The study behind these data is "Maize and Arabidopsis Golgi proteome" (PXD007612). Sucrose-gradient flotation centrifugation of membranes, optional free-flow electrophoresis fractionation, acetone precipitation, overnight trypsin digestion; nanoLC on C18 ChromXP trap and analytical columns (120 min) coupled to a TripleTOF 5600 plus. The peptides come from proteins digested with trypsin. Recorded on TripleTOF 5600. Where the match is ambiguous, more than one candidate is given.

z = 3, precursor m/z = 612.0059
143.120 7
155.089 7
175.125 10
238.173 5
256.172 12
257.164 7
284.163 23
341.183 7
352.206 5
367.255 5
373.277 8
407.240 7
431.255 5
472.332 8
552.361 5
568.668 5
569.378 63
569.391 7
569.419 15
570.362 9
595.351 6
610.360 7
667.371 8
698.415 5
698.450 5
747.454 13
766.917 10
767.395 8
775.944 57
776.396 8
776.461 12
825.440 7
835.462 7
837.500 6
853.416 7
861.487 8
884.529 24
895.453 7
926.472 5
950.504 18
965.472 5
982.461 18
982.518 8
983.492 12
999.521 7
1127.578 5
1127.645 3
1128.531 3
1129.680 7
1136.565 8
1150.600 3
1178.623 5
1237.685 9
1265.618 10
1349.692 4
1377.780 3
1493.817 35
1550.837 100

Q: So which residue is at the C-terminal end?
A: Arginine, written R.

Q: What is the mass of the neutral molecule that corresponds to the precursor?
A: Result 1832.996 Da; calc: (m/z − 1.00728) × 3.

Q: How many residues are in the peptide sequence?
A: Residue count: 16.

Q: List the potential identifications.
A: (ac)-AGIGPIRQDWEPVVVR [0.99]

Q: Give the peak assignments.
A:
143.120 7 [?]
155.089 7 [?]
175.125 10 [y1]
238.173 5 [?]
256.172 12 [a3]
257.164 7 [y2-NH3]
284.163 23 [b3]
341.183 7 [b4]
352.206 5 [?]
367.255 5 [?]
373.277 8 [?]
407.240 7 [?]
431.255 5 [?]
472.332 8 [y4]
552.361 5 [y5-NH3]
568.668 5 [?]
569.378 63 [y5]
569.391 7 [?]
569.419 15 [?]
570.362 9 [?]
595.351 6 [?]
610.360 7 [?]
667.371 8 [?]
698.415 5 [y6]
698.450 5 [?]
747.454 13 [?]
766.917 10 [y13-H2O(2+)]
767.395 8 [y13-NH3(2+)]
775.944 57 [y13(2+)]
776.396 8 [?]
776.461 12 [?]
825.440 7 [?]
835.462 7 [b8]
837.500 6 [?]
853.416 7 [?]
861.487 8 [?]
884.529 24 [y7]
895.453 7 [?]
926.472 5 [?]
950.504 18 [b9]
965.472 5 [?]
982.461 18 [?]
982.518 8 [y8-NH3]
983.492 12 [?]
999.521 7 [y8]
1127.578 5 [y9]
1127.645 3 [?]
1128.531 3 [?]
1129.680 7 [?]
1136.565 8 [b10]
1150.600 3 [?]
1178.623 5 [?]
1237.685 9 [?]
1265.618 10 [b11]
1349.692 4 [?]
1377.780 3 [?]
1493.817 35 [y12]
1550.837 100 [y13]

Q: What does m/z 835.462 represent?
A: The signal at m/z 835.462 corresponds to b8, namely the first 8 residues (AGIGPIRQ), charge 1+.